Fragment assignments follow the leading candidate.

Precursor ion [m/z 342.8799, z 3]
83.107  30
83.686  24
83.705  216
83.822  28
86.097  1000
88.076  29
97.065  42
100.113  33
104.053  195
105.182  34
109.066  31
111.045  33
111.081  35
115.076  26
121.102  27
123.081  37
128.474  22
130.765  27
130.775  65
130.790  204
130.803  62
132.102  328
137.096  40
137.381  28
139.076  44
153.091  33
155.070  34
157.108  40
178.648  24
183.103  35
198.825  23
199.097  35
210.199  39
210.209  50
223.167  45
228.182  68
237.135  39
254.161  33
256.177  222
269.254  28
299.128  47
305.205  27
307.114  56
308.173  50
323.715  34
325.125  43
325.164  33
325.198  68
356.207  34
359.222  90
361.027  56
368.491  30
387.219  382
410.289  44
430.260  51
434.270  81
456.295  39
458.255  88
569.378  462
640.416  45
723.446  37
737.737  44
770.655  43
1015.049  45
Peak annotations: 132.10 = y1 +L | 569.38 = y5 | 640.42 = y6 +A | 256.18 = b2 +RV | 387.22 = b3 +M | 458.26 = b4 +A | 356.21 = b6++ +PR | 228.18 = a2 | 359.22 = a3 | 430.26 = a4 | 254.16 = PR internal | 325.20 = APR internal | 86.10 = imm L/I | 104.05 = imm M
Potential peptides:
* RVMAPRALL: 99%
Mods: none
Formula: C45H83N15O10S
Bonds covered: 5 of 8
Protein's organism: Homo sapiens
Observed mass: 1025.618 Da
Residues whose order the peaks leave open: R1-V2, P5-R6, A7-L8

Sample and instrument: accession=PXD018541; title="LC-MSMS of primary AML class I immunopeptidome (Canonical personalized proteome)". Sample organism: Homo sapiens. Experimental condition: material: leukemic blasts; clinical group: acute myeloid leukemia; extract: MHC class I peptides. The peptides under study were measured in the absence of a protease digestion step. Instrument = Q Exactive HF.